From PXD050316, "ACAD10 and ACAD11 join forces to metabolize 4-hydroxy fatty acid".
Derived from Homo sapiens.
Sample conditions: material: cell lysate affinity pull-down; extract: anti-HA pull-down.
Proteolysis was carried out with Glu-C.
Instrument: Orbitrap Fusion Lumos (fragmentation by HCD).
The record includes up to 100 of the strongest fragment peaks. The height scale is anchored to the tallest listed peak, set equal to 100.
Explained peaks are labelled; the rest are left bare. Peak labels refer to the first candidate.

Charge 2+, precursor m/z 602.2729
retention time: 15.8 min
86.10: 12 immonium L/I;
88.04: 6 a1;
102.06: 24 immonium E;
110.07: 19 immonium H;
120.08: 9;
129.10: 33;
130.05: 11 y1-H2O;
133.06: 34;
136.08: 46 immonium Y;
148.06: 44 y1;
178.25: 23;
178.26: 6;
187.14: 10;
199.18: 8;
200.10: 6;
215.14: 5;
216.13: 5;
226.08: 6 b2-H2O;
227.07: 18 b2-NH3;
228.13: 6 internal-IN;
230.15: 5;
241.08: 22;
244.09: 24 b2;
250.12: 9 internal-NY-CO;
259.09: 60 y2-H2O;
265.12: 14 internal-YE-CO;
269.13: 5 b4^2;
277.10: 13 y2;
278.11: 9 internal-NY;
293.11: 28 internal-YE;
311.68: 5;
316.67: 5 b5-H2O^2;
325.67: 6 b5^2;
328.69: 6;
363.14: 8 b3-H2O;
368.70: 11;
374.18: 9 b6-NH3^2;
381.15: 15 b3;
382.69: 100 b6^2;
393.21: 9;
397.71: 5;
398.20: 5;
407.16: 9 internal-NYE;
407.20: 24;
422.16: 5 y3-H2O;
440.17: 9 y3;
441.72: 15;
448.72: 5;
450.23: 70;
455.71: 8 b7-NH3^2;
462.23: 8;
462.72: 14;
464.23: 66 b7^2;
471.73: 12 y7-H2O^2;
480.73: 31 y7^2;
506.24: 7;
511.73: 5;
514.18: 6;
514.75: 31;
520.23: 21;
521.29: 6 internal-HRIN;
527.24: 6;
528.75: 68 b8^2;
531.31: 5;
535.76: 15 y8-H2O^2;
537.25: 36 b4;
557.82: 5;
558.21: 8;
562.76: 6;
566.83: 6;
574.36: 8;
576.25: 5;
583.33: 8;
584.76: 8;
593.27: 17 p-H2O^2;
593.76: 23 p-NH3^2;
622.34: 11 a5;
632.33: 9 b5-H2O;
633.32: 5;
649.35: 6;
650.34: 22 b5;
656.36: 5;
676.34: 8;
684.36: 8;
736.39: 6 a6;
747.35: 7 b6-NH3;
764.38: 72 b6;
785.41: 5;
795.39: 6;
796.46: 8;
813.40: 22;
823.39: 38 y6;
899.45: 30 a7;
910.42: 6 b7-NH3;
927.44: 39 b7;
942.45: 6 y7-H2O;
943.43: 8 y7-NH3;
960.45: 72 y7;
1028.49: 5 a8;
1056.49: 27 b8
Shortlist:
1. DQHRINYEE, 0.99
Mods: none
Precursor mass error: -0.3 ppm
Cleavages seen: 7 of 8
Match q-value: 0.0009
Taxon: Homo sapiens
Neutral mass: 1202.531 Da